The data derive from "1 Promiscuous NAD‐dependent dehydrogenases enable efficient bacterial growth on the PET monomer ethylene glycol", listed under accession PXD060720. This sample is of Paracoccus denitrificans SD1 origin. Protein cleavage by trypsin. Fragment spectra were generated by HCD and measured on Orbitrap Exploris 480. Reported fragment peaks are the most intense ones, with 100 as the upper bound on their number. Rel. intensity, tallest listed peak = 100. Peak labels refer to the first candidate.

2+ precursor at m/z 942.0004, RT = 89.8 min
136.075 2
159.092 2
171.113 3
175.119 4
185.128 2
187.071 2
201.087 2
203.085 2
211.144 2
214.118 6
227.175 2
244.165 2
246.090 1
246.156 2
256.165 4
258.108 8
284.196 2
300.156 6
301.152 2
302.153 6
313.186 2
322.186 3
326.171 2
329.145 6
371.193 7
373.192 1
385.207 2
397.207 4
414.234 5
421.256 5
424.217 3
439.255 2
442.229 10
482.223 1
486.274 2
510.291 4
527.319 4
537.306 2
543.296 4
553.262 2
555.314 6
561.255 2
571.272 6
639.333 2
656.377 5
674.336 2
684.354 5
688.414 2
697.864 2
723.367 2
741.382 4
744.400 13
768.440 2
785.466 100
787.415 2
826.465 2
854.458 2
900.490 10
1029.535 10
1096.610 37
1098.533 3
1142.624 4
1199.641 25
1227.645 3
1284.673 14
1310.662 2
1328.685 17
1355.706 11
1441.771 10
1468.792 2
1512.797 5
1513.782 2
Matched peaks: 175.119 y1 +R, 322.186 y2 +F, 421.256 y3 +V, 688.414 y6 +PGI, 785.466 y7 +P, 900.490 y8 +D, 1029.535 y9 +E, 1142.624 y10 +L, 1199.641 y11 +G, 1328.685 y12 +E, 1441.771 y13 +L, 1512.797 y14 +A, 171.113 b2 +LG, 300.156 b3 +E, 371.193 b4 +A, 442.229 b5 +A, 555.314 b6 +L, 684.354 b7 +E, 741.382 b8 +G, 854.458 b9 +L, 1098.533 b11 +ED, 768.440 y7-NH3, 1310.662 y12-H2O, 424.217 b5-H2O, 537.306 b6-H2O, 723.367 b8-H2O, 414.234 a5, 527.319 a6, 826.465 a9, 185.128 int AL, 187.071 int GE, 201.087 int EA, 256.165 int AAL, 258.108 int GEA, 329.145 int GEAA, 385.207 int EAAL
Best candidate: LGEAALEGLEDPPGIVFR (confidence 0.99)
Modifications: none
Molecular formula: C85H135N21O27
Calculated monoisotopic mass: 1881.9836 Da
Cleavages seen: 14 of 17
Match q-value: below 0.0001
From protein: Ribonuclease (Pden_1792, A1B2Z5)
Location: 136-153